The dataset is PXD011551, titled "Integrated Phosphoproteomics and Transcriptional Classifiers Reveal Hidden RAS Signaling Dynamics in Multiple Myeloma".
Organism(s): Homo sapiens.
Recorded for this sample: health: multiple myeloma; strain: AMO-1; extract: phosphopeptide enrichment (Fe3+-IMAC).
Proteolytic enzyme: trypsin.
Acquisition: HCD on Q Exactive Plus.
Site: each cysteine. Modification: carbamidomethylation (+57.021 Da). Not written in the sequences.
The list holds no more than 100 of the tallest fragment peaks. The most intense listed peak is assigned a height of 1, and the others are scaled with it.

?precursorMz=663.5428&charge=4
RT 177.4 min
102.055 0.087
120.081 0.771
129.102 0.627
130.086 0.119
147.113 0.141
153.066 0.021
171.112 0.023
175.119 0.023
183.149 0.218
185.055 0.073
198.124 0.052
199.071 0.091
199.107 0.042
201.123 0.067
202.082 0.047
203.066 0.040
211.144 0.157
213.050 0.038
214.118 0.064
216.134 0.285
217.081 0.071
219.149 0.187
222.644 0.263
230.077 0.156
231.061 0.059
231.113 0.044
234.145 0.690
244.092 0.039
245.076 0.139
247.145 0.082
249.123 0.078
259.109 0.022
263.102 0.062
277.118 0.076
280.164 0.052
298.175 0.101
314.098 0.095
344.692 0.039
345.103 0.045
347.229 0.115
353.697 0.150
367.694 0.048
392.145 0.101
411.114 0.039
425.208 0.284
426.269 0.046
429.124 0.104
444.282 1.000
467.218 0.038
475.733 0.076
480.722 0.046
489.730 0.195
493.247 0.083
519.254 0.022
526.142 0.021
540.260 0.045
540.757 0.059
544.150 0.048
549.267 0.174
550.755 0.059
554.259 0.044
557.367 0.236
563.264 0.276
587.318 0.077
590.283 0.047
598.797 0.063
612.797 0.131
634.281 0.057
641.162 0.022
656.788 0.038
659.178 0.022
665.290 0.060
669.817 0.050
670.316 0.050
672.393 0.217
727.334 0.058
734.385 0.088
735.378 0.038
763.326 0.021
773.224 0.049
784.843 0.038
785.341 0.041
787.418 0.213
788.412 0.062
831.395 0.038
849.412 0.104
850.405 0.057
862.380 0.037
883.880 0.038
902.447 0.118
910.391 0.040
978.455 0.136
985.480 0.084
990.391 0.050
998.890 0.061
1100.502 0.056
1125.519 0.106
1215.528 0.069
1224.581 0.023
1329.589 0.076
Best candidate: SKKGGEFDEFVNDDT[+79.9663]DDDLPISK
Reliability: 99%
Molecular formula: C110H168N27O47P
Mass error: +3.7 ppm
Cleavages seen: 18 of 22
Protein match: RNA polymerase-associated protein CTR9 homolog (CTR9, Q6PD62)
Species: Homo sapiens
Neutral mass: 2650.142 Da
Order not shown by the fragments: S1-K2, K3-E6
Assigned peaks: 102.055 is immonium E; 120.081 is immonium F; 129.102 is y1-H2O; 130.086 is y1-NH3; 147.113 is y1; 183.149 is int. LP-CO; 198.124 is b2-H2O; 199.107 is b2-NH3; 201.123 is int. IS; 202.082 is int. ND-CO; 203.066 is int. DD-CO; 211.144 is int. LP; 214.118 is int. VN; 216.134 is b2; 217.081 is int. DE-CO; 219.149 is int. FV-CO; 222.644 is y4++; 230.077 is int. ND; 231.061 is int. DD; 234.145 is y2; 244.092 is int. GGE; 245.076 is int. DE; 247.145 is int. FV; 249.123 is int. EF-CO; 259.109 is int. EF-H2O; 263.102 is int. FD; 277.118 is int. EF; 280.164 is int. PIS-H2O; 298.175 is int. PIS; 345.103 is int. NDD; 347.229 is y3; 367.694 is b7++; 392.145 is int. EFD; 425.208 is b8++; 426.269 is y4-H2O; 444.282 is y4; 480.722 is b9-H2O++; 489.730 is b9++; 493.247 is y9-H3PO4++; 550.755 is y10-H3PO4++; 554.259 is b10-H2O++; 557.367 is y5; 563.264 is b10++; 587.318 is b6; 612.797 is b11++; 665.290 is y12-H3PO4++; 669.817 is b12++; 670.316 is b12++ isotope; 672.393 is y6; 727.334 is b13++; 734.385 is b7; 784.843 is b14++; 785.341 is b14++ isotope; 787.418 is y7; 831.395 is b8-H2O; 849.412 is b8; 883.880 is b16-H3PO4++; 902.447 is y8; 910.391 is y16-H3PO4++; 978.455 is b9; 985.480 is y9-H3PO4; 1100.502 is y10-H3PO4; 1125.519 is b10; 1215.528 is y11-H3PO4; 1224.581 is b11; 1329.589 is y12-H3PO4